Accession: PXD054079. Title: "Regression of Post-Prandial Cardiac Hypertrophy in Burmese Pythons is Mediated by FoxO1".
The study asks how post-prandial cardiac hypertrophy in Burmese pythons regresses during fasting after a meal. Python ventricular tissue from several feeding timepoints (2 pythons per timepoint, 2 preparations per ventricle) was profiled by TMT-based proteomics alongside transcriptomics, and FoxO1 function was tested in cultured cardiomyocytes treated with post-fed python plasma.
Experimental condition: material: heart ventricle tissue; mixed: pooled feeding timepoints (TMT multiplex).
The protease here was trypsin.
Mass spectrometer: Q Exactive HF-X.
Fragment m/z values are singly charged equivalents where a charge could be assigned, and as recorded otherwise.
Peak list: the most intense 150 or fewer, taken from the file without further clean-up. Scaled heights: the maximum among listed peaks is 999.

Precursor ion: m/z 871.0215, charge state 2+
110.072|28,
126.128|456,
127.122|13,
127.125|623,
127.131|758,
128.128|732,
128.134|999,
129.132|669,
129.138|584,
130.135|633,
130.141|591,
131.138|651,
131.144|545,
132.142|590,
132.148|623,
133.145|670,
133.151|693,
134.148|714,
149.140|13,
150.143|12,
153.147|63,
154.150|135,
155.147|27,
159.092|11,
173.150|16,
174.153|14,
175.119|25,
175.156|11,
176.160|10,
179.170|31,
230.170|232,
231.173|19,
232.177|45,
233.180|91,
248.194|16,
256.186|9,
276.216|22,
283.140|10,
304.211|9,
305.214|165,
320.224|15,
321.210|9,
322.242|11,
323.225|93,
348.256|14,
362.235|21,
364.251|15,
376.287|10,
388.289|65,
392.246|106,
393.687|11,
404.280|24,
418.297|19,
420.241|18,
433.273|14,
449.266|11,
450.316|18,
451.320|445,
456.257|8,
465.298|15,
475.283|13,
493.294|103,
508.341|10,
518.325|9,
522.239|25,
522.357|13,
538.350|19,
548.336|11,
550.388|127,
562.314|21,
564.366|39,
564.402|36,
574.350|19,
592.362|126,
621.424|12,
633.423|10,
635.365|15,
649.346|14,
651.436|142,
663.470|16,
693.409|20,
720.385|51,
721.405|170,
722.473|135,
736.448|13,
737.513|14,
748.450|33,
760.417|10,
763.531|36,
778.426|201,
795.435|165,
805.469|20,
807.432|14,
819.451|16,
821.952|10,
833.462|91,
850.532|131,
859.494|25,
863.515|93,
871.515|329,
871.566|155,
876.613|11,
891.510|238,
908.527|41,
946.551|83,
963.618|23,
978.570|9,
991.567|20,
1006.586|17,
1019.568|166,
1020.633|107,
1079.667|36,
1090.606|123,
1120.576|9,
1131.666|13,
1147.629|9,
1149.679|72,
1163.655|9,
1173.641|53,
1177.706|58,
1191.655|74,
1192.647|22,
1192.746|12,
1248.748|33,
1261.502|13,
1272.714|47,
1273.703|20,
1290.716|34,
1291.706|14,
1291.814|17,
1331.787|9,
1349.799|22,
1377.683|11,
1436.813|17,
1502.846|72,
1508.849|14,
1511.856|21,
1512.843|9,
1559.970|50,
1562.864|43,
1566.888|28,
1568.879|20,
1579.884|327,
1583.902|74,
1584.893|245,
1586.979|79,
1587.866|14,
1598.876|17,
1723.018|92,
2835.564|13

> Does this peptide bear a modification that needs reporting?
Yes. Reportable: a TMTpro tag on the N-terminus and a TMTpro tag on K11.

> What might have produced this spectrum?
#1 [+304.2071]-STVEGIQATVK[+304.2071]	almost certain

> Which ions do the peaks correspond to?
126.13 reporter, 127.12 reporter, 127.13 reporter, 127.13 reporter, 128.13 reporter, 128.13 reporter, 129.13 reporter, 129.14 reporter, 130.14 reporter, 130.14 reporter, 131.14 reporter, 131.14 reporter, 132.14 reporter, 132.15 reporter, 133.15 reporter, 133.15 reporter, 134.15 reporter, 305.21 cleaved tag, 364.25 a1, 392.25 b1, 451.32 y1, 465.30 a2, 475.28 b2-H2O, 493.29 b2, 550.39 y2, 564.37 a3, 574.35 b3-H2O, 592.36 b3, 633.42 y3-H2O, 651.44 y3, 693.41 a4, 721.41 b4, 722.47 y4, 760.42 b5-H2O, 778.43 b5, 850.53 y5, 863.52 a6, 891.51 b6, 963.62 y6, 1019.57 b7, 1020.63 y7, 1090.61 b8, 1131.67 y8-H2O, 1149.68 y8, 1163.66 a9, 1173.64 b9-H2O, 1191.66 b9, 1248.75 y9, 1272.71 b10-H2O, 1290.72 b10, 1331.79 y10-H2O, 1349.80 y10

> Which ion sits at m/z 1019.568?
m/z: 1019.568 | Ion: b7 | Description: the first 7 residues (STVEGIQ), charge 1+

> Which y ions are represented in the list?
y1, y2, y3, y4, y5, y6, y7, y8, y9 and y10.